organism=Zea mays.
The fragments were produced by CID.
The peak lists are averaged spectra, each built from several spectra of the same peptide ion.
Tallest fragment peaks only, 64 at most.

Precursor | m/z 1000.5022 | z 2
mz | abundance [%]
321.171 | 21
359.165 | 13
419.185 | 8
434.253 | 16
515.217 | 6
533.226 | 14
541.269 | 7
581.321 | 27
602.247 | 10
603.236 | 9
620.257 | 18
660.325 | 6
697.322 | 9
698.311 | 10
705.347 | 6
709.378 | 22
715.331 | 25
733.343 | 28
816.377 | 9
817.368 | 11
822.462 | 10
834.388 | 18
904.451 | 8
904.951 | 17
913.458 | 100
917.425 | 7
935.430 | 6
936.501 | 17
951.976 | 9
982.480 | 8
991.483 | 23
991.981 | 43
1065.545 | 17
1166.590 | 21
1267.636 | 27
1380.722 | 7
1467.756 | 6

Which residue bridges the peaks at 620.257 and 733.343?
Delta = 113.086; match: leucine or isoleucine (L/I) (residue mass 113.084).

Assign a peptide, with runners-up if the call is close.
SSPFNSLTTENLQFLSSK
Match confidence: confident, 99%

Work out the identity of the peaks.
321.171 is y3; 359.165 is internal-PFN; 419.185 is b4; 434.253 is y4; 515.217 is b5-H2O; 533.226 is b5; 581.321 is y5; 602.247 is b6-H2O; 603.236 is b6-NH3; 620.257 is b6; 660.325 is internal-PFNSLT; 705.347 is a7; 709.378 is y6; 715.331 is b7-H2O; 733.343 is b7; 816.377 is b8-H2O; 817.368 is b8-NH3; 822.462 is y7; 834.388 is b8; 904.451 is y16-H2O++; 904.951 is y16-NH3++; 913.458 is y16++; 917.425 is b9-H2O; 935.430 is b9; 936.501 is y8; 991.483 is parent-H2O++; 991.981 is parent-NH3++; 1065.545 is y9; 1166.590 is y10; 1267.636 is y11; 1380.722 is y12; 1467.756 is y13

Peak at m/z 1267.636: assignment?
The ion y11 accounts for m/z 1267.636: the last 11 residues (TTENLQFLSSK), charge 1+.